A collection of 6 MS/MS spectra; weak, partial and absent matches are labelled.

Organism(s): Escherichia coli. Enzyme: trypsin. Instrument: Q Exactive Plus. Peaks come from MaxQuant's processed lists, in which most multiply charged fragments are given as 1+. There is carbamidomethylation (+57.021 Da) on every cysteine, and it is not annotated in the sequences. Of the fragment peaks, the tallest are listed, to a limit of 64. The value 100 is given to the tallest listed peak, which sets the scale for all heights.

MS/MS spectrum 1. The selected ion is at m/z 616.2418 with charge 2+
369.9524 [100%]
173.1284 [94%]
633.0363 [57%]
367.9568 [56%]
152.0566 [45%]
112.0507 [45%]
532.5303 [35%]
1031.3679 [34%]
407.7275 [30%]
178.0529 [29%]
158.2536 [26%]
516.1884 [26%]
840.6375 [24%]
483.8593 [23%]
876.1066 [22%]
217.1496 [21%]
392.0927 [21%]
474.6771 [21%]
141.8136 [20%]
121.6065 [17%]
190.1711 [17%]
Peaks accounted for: no ion series assigned
Proposed sequence: unassigned

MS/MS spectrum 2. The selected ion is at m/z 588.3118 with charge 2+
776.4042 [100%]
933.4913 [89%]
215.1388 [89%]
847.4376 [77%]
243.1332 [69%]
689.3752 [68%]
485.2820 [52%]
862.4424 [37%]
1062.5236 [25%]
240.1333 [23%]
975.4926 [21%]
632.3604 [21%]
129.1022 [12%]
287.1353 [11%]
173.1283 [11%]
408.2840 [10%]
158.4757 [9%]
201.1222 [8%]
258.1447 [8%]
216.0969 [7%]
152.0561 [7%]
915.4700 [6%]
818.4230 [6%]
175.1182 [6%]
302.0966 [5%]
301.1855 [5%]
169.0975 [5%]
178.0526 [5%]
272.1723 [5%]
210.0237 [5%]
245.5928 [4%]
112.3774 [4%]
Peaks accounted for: no ion series assigned
Proposed sequence: not identified

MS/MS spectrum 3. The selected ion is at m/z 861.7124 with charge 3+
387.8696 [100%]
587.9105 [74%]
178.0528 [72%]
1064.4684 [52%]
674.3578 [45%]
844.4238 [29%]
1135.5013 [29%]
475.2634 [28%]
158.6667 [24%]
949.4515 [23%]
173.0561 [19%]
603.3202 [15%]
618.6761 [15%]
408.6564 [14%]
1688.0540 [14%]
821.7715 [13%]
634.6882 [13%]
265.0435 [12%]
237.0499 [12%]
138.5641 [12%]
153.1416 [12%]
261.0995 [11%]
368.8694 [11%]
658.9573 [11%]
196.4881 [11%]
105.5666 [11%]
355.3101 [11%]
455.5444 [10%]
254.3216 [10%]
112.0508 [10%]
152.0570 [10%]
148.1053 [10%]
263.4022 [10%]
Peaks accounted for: no ion series assigned
Proposed sequence: unidentified

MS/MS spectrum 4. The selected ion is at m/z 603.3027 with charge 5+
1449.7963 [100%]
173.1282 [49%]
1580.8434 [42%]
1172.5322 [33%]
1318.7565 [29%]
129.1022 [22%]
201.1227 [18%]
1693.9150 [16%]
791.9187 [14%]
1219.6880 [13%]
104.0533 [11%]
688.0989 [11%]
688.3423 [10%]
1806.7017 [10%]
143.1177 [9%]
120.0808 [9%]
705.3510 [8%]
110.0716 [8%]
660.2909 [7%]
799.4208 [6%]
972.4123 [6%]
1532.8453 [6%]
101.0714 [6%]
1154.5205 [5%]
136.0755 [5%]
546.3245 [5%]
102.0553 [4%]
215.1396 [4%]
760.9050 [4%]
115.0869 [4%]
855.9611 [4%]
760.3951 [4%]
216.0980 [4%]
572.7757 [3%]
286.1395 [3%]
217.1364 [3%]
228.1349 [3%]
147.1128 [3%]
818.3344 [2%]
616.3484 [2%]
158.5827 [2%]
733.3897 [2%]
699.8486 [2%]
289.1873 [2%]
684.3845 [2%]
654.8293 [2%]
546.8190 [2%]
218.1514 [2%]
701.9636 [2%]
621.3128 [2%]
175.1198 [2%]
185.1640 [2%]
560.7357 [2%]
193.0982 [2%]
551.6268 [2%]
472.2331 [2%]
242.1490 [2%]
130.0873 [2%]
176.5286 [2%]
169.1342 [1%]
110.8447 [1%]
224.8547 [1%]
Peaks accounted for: 147.1128 -> y1, 218.1514 -> y2, 289.1873 -> y3, 546.3245 -> y10++, 1219.6880 -> y11, 1318.7565 -> y12, 1449.7963 -> y13, 1580.8434 -> y14, 1693.9150 -> y15, 201.1227 -> b2, 1172.5322 -> b12, 660.2909 -> b13++, 129.1022 -> y1-H2O, 130.0873 -> y1-NH3, 1154.5205 -> b12-H2O, 173.1282 -> a2, 228.1349 -> int. VQ, 101.0714 -> imm Q, 104.0533 -> imm M, 110.0716 -> imm H, 136.0755 -> imm Y
Proposed sequence: TVDDRPYGGGPGM(ox)LMMVQPLRDAIHAAK
Confidence in the match: 70%
Close rivals: TVDDRPYGGGPGMLMM(ox)VQPLRDAIHAAK - 15%; TVDDRPYGGGPGMLM(ox)MVQPLRDAIHAAK - 5%
The fragments leave the site open.

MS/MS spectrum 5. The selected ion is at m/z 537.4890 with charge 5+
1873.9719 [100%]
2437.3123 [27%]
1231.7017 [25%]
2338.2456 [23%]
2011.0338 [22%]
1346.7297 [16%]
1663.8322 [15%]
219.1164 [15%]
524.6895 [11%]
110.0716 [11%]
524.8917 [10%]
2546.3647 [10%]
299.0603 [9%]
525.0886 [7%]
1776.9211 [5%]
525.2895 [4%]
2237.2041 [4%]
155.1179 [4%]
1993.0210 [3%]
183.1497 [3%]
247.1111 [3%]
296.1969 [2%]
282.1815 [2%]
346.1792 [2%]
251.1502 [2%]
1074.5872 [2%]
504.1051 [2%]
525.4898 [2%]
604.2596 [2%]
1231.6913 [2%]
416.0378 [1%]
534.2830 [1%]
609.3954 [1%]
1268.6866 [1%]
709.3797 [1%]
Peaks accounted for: 1231.7017 -> y11, 1346.7297 -> y12, 1663.8322 -> y15, 1776.9211 -> y16, 1873.9719 -> y17, 2011.0338 -> y18, 2237.2041 -> y20, 2338.2456 -> y21, 2437.3123 -> y22, 1268.6866 -> y23++, 247.1111 -> b2, 346.1792 -> b3, 1993.0210 -> y18-H2O, 282.1815 -> b3-CH4SO, 609.3954 -> b6-CH4SO, 219.1164 -> a2, 524.6895 -> precursor-CH4SO^5, 251.1502 -> int. IH, 110.0716 -> imm H, 524.8917 -> precursor-CH4SO^5 13C, 525.0886 -> precursor-CH4SO^5 13C2, 525.2895 -> precursor-CH4SO^5 13C3
Proposed sequence: M(ox)VVTLIHPIAMDDGLRFAIREGGR
Confidence in the match: 90%
Elemental formula: C117H195N35O33S2 | Calculated mass: 2682.4098 Da | Matched intensity: 88% | Cleavages seen: 10 of 23

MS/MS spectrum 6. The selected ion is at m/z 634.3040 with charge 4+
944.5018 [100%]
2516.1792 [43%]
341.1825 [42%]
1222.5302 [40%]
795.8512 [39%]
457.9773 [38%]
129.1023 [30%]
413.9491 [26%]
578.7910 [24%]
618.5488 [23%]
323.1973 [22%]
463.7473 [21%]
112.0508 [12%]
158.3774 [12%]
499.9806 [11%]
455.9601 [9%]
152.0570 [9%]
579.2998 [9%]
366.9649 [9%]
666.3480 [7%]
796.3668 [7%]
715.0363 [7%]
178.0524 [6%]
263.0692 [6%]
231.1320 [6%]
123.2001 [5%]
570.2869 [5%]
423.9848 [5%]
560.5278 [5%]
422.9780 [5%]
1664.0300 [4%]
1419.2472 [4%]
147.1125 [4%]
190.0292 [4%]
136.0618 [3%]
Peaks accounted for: 323.1973 -> y5++, 944.5018 -> y8, 578.7910 -> y10++, 715.0363 -> y18+++, 263.0692 -> b2, 795.8512 -> b13++, 463.7473 -> y8-H2O++, 570.2869 -> y10-NH3++, 341.1825 -> int. KPD
Proposed sequence: M(ox)DEFKPEDELKPDPSDRRTGR
Confidence in the match: 90%
Elemental formula: C105H168N32O39S | Calculated mass: 2533.1867 Da | Matched intensity: 44% | Cleavages seen: 5 of 20